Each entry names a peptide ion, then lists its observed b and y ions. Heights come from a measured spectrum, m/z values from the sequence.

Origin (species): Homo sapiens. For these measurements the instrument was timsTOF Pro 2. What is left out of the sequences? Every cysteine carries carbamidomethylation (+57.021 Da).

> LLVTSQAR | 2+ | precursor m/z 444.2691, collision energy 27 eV
227.175 (I=5) [b2],
326.244 (I=5) [b3],
374.215 (I=5) [y3],
461.247 (I=8) [y4],
514.324 (I=6) [b5],
562.294 (I=35) [y5],
661.363 (I=100) [y6],
774.447 (I=24) [y7]

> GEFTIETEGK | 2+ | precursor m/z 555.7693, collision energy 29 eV
333.177 (I=6) [y3],
334.140 (I=16) [b3],
434.225 (I=19) [y4],
435.187 (I=24) [b4],
548.271 (I=16) [b5],
563.267 (I=87) [y5],
676.351 (I=100) [y6],
777.399 (I=80) [y7],
778.362 (I=14) [b7],
907.404 (I=11) [b8],
924.467 (I=43) [y8]

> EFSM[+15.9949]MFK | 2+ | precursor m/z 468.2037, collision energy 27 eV
294.181 (I=70) [y2],
364.150 (I=18) [b3],
425.222 (I=59) [y3],
572.257 (I=18) [y4],
659.289 (I=100) [y5],
806.358 (I=17) [y6]